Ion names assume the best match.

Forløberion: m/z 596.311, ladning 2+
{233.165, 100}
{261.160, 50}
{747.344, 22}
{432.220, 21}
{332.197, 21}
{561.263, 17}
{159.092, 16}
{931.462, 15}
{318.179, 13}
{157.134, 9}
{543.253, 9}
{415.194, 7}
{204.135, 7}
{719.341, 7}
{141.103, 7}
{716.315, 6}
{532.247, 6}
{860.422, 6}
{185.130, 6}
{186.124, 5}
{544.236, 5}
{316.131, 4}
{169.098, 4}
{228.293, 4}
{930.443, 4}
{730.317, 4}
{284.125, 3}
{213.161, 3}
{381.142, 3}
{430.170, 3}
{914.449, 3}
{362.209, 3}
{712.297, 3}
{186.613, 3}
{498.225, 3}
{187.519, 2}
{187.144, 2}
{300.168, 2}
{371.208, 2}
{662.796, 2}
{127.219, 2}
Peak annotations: -
Peptide: not identified
Precursor neutral mass: 1190.607 Da

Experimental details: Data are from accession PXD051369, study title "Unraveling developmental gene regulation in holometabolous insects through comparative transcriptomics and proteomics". The analysed material came from Bombyx mori. Experimental condition: material: whole animal; time: egg, freshly laid (white); stage: egg. Cleaved with trypsin. Instrument: Orbitrap Exploris 480 (fragmentation by HCD).